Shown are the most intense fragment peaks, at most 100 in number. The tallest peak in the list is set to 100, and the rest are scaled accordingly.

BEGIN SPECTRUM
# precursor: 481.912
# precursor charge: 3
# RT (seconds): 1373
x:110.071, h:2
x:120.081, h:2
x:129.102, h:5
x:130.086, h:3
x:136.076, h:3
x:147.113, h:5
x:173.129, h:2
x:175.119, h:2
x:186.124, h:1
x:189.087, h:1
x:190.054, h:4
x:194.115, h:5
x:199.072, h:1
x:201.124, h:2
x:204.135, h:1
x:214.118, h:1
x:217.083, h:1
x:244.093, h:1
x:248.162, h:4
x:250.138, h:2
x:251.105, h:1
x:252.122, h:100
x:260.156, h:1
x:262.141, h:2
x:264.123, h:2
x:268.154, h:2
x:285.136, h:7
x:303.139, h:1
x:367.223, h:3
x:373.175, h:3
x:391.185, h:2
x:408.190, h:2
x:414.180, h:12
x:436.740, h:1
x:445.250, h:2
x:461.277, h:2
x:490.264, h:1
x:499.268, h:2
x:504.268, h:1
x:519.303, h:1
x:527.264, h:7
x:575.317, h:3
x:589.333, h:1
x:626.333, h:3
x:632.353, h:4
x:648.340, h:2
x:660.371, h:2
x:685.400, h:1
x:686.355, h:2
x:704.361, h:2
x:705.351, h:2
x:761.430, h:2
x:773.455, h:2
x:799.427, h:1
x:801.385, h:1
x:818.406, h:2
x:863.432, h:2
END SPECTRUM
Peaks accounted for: 147.113: y1, 248.162: y2, 461.277: y4, 575.317: y5, 704.361: y6, 818.406: y7, 285.136: b2, 414.180: b3, 527.264: b4, 626.333: b5, 129.102: y1-H2O, 130.086: y1-NH3, 686.355: y6-H2O, 801.385: y7-NH3, 499.268: a4, 110.071: imm. H, 120.081: imm. F
Proposed sequence: FHEIVNENNVTK
How sure: 0.99
Alternatives: none close
PTMs: none
Molecular formula: C63H98N18O21
Calculated monoisotopic mass: 1442.7154 Da
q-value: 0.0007
Species: Drosophila melanogaster
Neutral mass: 1442.714 Da
Order not shown by the fragments: F1-H2, N9-V10

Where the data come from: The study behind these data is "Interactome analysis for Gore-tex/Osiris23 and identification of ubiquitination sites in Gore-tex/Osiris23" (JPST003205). Sample organism: Drosophila melanogaster. Sample details: strain: Schneider 2 (S2) cells; material: cultured cells; medium: Sf-900II serum-free medium. Digest: trypsin.